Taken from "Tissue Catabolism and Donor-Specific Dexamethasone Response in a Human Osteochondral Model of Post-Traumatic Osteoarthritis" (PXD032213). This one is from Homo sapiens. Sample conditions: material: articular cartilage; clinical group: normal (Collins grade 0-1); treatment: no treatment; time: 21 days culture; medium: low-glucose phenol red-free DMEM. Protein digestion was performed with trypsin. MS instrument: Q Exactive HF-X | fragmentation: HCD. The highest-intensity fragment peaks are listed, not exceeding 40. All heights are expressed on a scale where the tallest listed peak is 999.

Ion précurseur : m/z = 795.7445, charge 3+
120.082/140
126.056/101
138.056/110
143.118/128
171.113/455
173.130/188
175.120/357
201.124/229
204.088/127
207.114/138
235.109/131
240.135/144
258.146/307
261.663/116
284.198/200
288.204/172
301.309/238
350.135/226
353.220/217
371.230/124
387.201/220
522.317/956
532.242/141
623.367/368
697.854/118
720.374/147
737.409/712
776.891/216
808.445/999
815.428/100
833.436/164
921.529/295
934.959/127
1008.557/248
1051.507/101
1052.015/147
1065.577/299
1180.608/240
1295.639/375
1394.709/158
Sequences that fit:
- LGLSFN[Deamidated]SISAVDN[Deamidated]GSLANTPHLR, good, 90%
Share of listed intensity explained: 89%
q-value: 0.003
From protein: Decorin (DCN, P07585)
Organism: Homo sapiens
Precursor neutral mass: 2384.212 Da
Stretches of unproven order: L1-G2, F5-I8, S9-A10, P20-H21
What each peak is:
- y1, 175.120
- y2, 288.204
- y4, 522.317
- y4 2+, 261.663
- y5, 623.367
- y6, 737.409
- y7, 808.445
- y8, 921.529
- y9, 1008.557
- y10, 1065.577
- y11, 1180.608
- y12, 1295.639
- y13, 1394.709
- y13 2+, 697.854
- y15 2+, 776.891
- y20 2+, 1051.507
- b2, 171.113
- b3, 284.198
- b4, 371.230
- b8, 833.436
- y6-NH3, 720.374
- b4-H2O, 353.220
- b8-H2O, 815.428
- a2, 143.118
- internal LS-CO, 173.130
- internal LS, 201.124
- internal SF-CO, 207.114
- internal SF, 235.109
- internal GLS-H2O, 240.135
- internal GLS, 258.146
- internal SFN[Deamidated], 350.135
- F immonium, 120.082
- y20 2+ M+1, 1052.015